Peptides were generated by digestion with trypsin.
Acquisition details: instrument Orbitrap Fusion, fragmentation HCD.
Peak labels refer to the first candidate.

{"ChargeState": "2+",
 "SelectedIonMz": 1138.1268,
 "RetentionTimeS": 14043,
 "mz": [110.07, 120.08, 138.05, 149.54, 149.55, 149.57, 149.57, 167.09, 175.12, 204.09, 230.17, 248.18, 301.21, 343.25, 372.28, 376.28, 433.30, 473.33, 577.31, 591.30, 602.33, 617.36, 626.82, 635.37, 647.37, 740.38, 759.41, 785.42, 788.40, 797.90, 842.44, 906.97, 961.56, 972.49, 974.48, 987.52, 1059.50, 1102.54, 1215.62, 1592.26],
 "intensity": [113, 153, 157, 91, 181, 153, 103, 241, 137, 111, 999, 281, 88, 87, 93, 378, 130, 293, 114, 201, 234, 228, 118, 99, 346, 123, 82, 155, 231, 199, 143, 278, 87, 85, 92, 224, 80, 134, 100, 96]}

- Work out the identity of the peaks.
  - y1 +K[+229.1629], 376.28
- y2 +G, 433.30
- y3 +W[+15.9949], 635.37
- y6 +LNV, 961.56
- b4, 602.33
- b6 +GE, 788.40
- b7 +W, 974.48
- b8 +Q, 1102.54
- b9 +L, 1215.62
- y3-18, 617.36
- a2, 372.28
- tag ion, 230.17

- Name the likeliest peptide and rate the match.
  1. [+229.1629]-GLSDGEWQLVLNVW[+15.9949]GK[+229.1629] (prob. 90%)

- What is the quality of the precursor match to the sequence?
  The expected m/z is 1138.1280, making the error -1.0 ppm.